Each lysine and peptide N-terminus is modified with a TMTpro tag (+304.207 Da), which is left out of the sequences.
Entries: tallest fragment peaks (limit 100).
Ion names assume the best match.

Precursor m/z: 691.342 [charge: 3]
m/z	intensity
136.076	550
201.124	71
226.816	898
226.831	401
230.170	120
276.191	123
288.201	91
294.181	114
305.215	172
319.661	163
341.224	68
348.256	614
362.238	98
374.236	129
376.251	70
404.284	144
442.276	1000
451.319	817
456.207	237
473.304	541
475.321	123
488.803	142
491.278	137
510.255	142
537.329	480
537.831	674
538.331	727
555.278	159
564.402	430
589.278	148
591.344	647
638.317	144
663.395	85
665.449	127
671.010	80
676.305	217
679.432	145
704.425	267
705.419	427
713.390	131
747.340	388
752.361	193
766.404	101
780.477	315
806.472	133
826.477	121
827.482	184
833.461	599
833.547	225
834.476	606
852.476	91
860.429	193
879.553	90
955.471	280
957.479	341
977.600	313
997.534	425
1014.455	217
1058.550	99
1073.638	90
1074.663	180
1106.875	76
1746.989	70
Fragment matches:
y(7): 747.340
y(6): 676.305
b(6): 1014.455
y(8): 860.429
b(4): 752.361
whole tag: 305.215
y(5): 589.278
b(3): 638.317
b(2): 491.278
y(10): 1058.550
b(1): 362.238
Putative IDs: {"GEM[Oxidation]NFDVVIASPDAMR": 0.90}
Modified residues: oxidation on M3; Molecular formula: C82[13C]7H143N21[15N]2O29S2; Calculated mass: 2071.0039 Da; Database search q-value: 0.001
Likely also present: TGQIEYPPVTDLK/3 at m/z 690.40, with y(1) 451.319, y(2) 564.402, b(3) 591.344, y(3) 679.432, b(4) 704.425, y(4) 780.477, y(5) 879.553

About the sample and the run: Protein cleavage by trypsin. Mass spectrometer used: Orbitrap Fusion Lumos.